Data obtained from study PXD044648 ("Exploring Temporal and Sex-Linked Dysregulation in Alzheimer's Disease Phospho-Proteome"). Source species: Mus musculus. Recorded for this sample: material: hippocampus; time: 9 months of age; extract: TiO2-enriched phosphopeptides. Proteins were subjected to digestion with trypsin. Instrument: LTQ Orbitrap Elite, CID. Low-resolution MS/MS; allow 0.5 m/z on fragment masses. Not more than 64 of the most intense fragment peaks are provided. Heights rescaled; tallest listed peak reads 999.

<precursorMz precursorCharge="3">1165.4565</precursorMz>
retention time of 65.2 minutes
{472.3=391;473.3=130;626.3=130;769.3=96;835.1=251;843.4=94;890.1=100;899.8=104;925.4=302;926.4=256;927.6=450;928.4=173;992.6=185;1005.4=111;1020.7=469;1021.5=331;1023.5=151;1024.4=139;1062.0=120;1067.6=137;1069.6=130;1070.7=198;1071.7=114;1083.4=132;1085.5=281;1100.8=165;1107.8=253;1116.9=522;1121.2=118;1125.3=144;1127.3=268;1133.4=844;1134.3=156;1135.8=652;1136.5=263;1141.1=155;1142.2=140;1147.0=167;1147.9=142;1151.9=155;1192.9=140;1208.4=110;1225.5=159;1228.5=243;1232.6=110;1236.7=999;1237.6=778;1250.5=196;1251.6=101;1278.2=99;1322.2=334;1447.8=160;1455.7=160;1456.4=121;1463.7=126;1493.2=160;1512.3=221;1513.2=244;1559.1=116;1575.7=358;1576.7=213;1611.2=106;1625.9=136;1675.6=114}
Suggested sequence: GSAES[Phospho]PDEGITTTEGEGEC[Carbamidomethyl]EQT[Phospho]PEELEPVEK, likely, 75% / GS[Phospho]AESPDEGITTTEGEGEC[Carbamidomethyl]EQT[Phospho]PEELEPVEK, long shot, 10%
Protein match: Microtubule-associated protein 1B (Map1b, P14873)
Position in protein: 884-914
Taxon: Mus musculus
Annotation (best match): [(472.3, "y4"), (843.4, "y7"), (1069.6, "y9"), (1250.5, "y10"), (927.6, "y15(2+)"), (1020.7, "y17(2+)"), (1135.8, "y19(2+)"), (1236.7, "y21(2+)"), (1575.7, "y27(2+)"), (1675.6, "y29(2+)"), (1023.5, "b10"), (1225.5, "b12"), (1455.7, "b14"), (1447.8, "b26(2+)"), (925.4, "b10-98"), (1005.4, "b10-18"), (1228.5, "b13-98"), (1625.9, "b30-98(2+)"), (1512.3, "b27(2+) or b15"), (473.3, "y4+i"), (1251.6, "y10+i")]